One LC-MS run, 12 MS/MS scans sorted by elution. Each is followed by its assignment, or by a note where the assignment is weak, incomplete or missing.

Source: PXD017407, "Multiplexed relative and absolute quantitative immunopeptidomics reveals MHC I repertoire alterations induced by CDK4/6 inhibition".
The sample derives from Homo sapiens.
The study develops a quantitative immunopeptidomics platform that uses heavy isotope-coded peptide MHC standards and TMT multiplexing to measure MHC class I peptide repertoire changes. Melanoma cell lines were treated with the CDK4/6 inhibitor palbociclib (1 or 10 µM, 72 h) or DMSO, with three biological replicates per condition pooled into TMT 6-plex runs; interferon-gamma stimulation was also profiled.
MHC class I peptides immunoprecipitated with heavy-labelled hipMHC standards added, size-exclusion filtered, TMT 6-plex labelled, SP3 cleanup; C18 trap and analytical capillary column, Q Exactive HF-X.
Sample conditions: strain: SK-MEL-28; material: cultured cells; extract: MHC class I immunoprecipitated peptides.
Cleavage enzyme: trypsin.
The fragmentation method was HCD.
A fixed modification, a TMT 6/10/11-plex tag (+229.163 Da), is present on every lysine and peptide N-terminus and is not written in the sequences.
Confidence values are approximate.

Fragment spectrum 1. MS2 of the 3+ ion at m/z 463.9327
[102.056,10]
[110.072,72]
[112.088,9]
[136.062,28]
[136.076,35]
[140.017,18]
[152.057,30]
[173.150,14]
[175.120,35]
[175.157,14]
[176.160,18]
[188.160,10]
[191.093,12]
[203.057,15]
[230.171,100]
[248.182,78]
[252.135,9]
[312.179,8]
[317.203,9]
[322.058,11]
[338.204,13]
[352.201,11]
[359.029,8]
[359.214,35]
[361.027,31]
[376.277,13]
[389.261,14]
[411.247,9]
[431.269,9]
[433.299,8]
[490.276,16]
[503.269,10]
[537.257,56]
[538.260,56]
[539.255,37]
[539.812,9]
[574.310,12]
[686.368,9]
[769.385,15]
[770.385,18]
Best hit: RTSEIYVHR, 80%; or something else, 20%
Ions assigned: 175.12 y1 +R, 312.18 y2 +H, 411.25 y3 +V, 574.31 y4 +Y, 352.20 b4²⁺, 490.28 b6²⁺ +IY, 539.81 b7²⁺ +V, 686.37 b4-NH3, 102.06 imm E, 110.07 imm H, 112.09 imm R-NH3, 136.08 imm Y, 230.17 cleaved tag

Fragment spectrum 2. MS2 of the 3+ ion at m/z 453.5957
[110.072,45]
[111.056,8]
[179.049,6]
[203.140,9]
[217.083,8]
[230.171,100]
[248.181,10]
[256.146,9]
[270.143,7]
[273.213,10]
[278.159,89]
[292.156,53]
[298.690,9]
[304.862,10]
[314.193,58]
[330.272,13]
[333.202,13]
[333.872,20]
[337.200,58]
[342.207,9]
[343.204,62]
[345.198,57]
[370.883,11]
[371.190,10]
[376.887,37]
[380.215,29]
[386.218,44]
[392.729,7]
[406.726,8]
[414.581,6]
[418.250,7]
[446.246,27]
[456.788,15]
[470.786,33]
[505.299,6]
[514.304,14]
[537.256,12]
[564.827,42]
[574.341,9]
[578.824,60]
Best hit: DTHKSEIA, 99%
Modified residues: only the fixed ones
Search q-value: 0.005
Species: Bos taurus
Ions assigned: 203.14 y2 +IA, 345.20 b1 +D, 446.25 b2 +T, 292.16 b3²⁺ +H, 470.79 b4²⁺ +K, 514.30 b5²⁺ +S, 578.82 b6²⁺ +E, 505.30 b5-H2O²⁺, 418.25 a2, 574.34 internal KSE, 110.07 imm H, 230.17 cleaved tag

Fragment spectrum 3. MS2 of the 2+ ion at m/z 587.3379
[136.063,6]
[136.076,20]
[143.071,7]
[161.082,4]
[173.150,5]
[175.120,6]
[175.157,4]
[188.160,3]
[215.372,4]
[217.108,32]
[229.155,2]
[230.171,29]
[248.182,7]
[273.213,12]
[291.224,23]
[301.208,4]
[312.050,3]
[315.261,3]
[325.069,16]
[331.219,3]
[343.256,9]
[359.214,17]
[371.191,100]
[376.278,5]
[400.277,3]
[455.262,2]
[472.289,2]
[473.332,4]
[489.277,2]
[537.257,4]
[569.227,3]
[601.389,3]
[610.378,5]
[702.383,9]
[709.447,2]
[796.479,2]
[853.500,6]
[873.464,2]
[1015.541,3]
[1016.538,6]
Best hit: AVMGNPVTR, 65%; or something else, 35%
Ions assigned: 175.12 y1 +R, 472.29 y4 +PVT, 873.46 y8, 301.21 b1 +A, 400.28 b2 +V, 702.38 b5 +MGN, 455.26 y4-NH3, 273.21 a1, 230.17 cleaved tag

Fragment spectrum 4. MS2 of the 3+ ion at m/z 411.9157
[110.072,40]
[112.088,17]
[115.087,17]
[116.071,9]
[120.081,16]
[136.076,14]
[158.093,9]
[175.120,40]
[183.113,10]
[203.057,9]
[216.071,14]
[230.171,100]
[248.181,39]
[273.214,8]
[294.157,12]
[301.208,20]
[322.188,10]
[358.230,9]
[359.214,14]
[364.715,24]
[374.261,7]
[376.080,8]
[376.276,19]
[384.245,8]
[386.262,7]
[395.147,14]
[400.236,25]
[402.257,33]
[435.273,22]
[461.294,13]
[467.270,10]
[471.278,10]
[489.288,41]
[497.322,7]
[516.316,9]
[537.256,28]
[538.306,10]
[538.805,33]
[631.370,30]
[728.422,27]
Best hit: ATSPGRLFR, 99%
Modified residues: only the fixed ones
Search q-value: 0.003
Species: Homo sapiens
Ions assigned: 175.12 y1 +R, 322.19 y2 +F, 435.27 y3 +L, 467.27 y8²⁺, 301.21 b1 +A, 402.26 b2 +T, 489.29 b3 +S, 400.24 b6²⁺ +PGR, 158.09 y1-NH3, 631.37 y5-NH3, 728.42 y6-NH3, 364.72 y6-NH3²⁺, 384.25 b2-H2O, 471.28 b3-H2O, 273.21 a1, 374.26 a2, 461.29 a3, 112.09 imm R-NH3, 120.08 imm F, 230.17 cleaved tag

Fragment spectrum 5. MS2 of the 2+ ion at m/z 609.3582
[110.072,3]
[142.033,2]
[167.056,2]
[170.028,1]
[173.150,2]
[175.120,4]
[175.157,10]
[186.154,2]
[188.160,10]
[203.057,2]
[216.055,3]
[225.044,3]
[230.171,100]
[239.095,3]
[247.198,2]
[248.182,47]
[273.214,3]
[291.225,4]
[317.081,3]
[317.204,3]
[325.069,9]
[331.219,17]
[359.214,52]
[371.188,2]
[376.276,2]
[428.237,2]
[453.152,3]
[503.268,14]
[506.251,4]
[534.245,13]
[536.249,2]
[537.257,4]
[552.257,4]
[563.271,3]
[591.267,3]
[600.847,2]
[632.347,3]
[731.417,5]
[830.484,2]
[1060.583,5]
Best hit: SVSEVVVNR, 75%; or something else, 25%
Ions assigned: 175.12 y1 +R, 317.20 b1 +S, 632.35 b4 +VSE, 731.42 b5 +V, 830.48 b6 +V, 600.85 precursor-NH3²⁺, 230.17 cleaved tag

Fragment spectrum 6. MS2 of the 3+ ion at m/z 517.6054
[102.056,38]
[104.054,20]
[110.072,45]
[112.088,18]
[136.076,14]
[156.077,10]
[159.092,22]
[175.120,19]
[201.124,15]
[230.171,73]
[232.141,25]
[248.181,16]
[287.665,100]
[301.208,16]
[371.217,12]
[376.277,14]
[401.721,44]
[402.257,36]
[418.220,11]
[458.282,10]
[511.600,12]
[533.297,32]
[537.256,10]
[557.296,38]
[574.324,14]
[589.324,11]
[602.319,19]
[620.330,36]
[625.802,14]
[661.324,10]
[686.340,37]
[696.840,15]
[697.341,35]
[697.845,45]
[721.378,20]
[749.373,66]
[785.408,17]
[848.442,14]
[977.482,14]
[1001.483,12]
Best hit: ATMSEVEWRGR, 99%
Modified residues: only the fixed ones
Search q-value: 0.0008
Species: Homo sapiens
Ions assigned: 175.12 y1 +R, 232.14 y2 +G, 574.32 y4 +WR, 287.67 y4²⁺, 401.72 y6²⁺ +VE, 625.80 y10²⁺, 301.21 b1 +A, 402.26 b2 +T, 533.30 b3 +M, 620.33 b4 +S, 749.37 b5 +E, 848.44 b6 +V, 977.48 b7 +E, 371.22 y3-NH3, 557.30 y4-NH3, 686.34 y5-NH3, 785.41 y6-NH3, 1001.48 y8-NH3, 602.32 b4-H2O, 721.38 a5, 511.60 precursor-H2O³⁺, 102.06 imm E, 104.05 imm M, 112.09 imm R-NH3, 159.09 imm W, 230.17 cleaved tag

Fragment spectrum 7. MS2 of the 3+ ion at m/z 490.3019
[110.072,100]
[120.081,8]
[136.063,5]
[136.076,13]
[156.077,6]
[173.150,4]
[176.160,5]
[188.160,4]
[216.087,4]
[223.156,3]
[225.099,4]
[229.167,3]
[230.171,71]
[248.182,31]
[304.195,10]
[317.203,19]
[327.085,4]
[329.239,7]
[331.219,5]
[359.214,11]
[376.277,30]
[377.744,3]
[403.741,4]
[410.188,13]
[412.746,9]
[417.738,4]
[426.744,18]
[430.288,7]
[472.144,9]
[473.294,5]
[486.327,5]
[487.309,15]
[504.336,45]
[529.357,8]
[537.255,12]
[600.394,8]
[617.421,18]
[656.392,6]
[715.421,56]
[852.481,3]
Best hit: VTVADHIQK, 99%
Modified residues: only the fixed ones
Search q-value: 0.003
Species: Homo sapiens
Ions assigned: 376.28 y1 +K, 504.34 y2 +Q, 617.42 y3 +I, 377.74 y4²⁺ +H, 329.24 b1 +V, 430.29 b2 +T, 529.36 b3 +V, 600.39 b4 +A, 715.42 b5 +D, 852.48 b6 +H, 426.74 b6²⁺, 486.33 y2-H2O, 487.31 y2-NH3, 417.74 b6-H2O²⁺, 110.07 imm H, 230.17 cleaved tag

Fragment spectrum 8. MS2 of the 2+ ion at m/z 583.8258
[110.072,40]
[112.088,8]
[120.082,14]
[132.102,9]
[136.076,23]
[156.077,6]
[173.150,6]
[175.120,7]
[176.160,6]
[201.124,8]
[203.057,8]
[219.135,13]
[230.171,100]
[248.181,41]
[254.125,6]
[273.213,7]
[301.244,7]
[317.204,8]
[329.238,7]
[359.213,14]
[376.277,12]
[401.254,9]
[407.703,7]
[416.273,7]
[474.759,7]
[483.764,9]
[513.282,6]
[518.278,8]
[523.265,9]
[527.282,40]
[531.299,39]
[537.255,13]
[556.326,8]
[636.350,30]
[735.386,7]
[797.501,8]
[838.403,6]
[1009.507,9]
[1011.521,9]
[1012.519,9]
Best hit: VSDFGGRSL, 99%
Modified residues: only the fixed ones
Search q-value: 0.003
Species: Homo sapiens
Ions assigned: 132.10 y1 +L, 219.14 y2 +S, 636.35 y6, 838.40 y8 +SD, 329.24 b1 +V, 416.27 b2 +S, 531.30 b3 +D, 735.39 b5 +FG, 474.76 b7²⁺ +GR, 518.28 b8²⁺ +S, 201.12 y2-H2O, 513.28 b3-H2O, 301.24 a1, 112.09 imm R-NH3, 120.08 imm F, 230.17 cleaved tag

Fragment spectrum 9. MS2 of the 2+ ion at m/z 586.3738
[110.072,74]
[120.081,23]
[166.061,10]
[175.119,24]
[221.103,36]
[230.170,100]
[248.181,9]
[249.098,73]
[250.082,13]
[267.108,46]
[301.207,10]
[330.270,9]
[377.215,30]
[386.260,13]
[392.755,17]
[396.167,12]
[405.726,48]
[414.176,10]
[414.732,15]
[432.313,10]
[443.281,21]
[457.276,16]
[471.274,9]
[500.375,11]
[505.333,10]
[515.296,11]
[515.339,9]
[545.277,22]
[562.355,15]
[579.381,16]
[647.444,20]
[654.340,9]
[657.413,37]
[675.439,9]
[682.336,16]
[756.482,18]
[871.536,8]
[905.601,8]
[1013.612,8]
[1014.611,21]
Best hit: ATLAAVLQR, 65%; or something else, 35%
Ions assigned: 175.12 y1 +R, 871.54 y8, 301.21 b1 +A, 515.34 b3 +TL, 657.41 b5 +AA, 756.48 b6 +V, 230.17 cleaved tag

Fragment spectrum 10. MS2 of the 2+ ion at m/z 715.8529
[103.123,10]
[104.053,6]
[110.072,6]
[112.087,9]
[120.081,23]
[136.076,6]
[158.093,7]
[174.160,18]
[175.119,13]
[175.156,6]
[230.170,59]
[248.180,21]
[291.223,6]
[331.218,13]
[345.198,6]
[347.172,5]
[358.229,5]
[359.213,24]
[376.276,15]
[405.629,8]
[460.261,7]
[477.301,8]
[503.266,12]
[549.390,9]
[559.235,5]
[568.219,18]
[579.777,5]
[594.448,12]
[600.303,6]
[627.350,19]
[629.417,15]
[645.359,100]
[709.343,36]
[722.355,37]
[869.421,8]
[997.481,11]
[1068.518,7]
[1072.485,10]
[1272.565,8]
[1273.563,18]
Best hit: ETFDFQAMGR, 99%
Modified residues: only the fixed ones
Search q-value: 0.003
Species: Homo sapiens
Ions assigned: 175.12 y1 +R, 709.34 y6, 1072.49 y9 +TFD, 359.21 b1 +E, 460.26 b2 +T, 722.36 b4 +FD, 869.42 b5 +F, 997.48 b6 +Q, 1068.52 b7 +A, 158.09 y1-NH3, 331.22 a1, 347.17 internal FQA, 104.05 imm M, 112.09 imm R-NH3, 120.08 imm F, 230.17 cleaved tag

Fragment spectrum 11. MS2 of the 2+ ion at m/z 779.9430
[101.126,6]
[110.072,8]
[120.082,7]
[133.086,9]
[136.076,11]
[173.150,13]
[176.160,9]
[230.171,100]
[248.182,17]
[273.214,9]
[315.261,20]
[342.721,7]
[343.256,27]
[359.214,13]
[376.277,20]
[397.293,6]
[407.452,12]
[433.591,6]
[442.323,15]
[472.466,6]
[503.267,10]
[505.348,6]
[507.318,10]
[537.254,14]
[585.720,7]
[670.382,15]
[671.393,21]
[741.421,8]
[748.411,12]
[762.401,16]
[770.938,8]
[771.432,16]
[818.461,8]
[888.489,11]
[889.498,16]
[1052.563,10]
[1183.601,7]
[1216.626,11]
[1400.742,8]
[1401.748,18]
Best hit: IVNDFAYMK, 99%
Modified residues: only the fixed ones
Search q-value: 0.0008
Species: Homo sapiens
Ions assigned: 376.28 y1 +K, 507.32 y2 +M, 670.38 y3 +Y, 741.42 y4 +A, 888.49 y5 +F, 1216.63 y8 +VND, 343.26 b1 +I, 442.32 b2 +V, 671.39 b4 +ND, 818.46 b5 +F, 889.50 b6 +A, 1052.56 b7 +Y, 1183.60 b8 +M, 315.26 a1, 770.94 precursor-H2O²⁺, 771.43 precursor-NH3²⁺, 120.08 imm F, 136.08 imm Y, 230.17 cleaved tag

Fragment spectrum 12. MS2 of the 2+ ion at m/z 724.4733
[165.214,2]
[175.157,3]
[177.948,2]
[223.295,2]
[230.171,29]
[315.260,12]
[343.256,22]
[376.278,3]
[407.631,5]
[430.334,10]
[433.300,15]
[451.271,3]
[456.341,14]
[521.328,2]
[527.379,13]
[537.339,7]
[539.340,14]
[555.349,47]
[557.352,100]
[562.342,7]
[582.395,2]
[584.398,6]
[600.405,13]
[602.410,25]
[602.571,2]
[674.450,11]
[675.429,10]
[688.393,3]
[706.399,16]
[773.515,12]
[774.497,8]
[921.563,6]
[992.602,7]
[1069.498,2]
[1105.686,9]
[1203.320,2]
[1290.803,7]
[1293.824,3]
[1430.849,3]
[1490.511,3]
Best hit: IIAFVLEGK, 99%
Modified residues: only the fixed ones
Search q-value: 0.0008
Species: Homo sapiens
Ions assigned: 376.28 y1 +K, 433.30 y2 +G, 562.34 y3 +E, 675.43 y4 +L, 774.50 y5 +V, 921.56 y6 +F, 992.60 y7 +A, 1105.69 y8 +I, 343.26 b1 +I, 456.34 b2 +I, 527.38 b3 +A, 674.45 b4 +F, 773.52 b5 +V, 315.26 a1, 230.17 cleaved tag